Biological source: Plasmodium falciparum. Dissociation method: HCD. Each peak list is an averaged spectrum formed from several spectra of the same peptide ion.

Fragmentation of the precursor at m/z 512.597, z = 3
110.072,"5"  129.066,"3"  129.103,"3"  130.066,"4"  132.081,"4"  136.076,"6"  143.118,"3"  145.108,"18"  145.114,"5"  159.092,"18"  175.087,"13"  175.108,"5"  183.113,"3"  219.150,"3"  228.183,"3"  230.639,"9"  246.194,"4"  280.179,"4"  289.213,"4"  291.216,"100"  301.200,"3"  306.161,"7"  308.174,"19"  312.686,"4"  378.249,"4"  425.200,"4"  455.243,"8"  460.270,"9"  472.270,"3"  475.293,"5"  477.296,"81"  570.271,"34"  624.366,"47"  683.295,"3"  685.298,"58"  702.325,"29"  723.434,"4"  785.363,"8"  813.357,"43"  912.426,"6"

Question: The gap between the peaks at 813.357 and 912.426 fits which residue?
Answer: The gap equals 99.069 and corresponds to valine (V), which has a residue mass of 99.068.

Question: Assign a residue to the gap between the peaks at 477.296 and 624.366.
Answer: Taking the difference yields 147.070, in agreement with phenylalanine (F), residue mass 147.068.

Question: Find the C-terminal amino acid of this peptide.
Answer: Lysine [K].

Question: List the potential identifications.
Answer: (+144.10)-YFDDQVFWK(+144.10) (prob. 99%)

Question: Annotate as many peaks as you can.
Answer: imm. Y at 136.076; tag ion at 145.108; imm. W at 159.092; y2-NH3²⁺ at 230.639; a1 at 280.179; y1 at 291.216; b1 at 308.174; y3²⁺ at 312.686; b2 at 455.243; y2-NH3 at 460.270; y2 at 477.296; b3 at 570.271; y3 at 624.366; b4 at 685.298; y4 at 723.434; a5 at 785.363; b5 at 813.357; b6 at 912.426

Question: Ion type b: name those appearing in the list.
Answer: b1, b2, b3, b4, b5 and b6.

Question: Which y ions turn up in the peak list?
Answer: y1, y2, y3 and y4.

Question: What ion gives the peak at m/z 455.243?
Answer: m/z 455.243: b2, the first 2 residues (YF), charge 1+.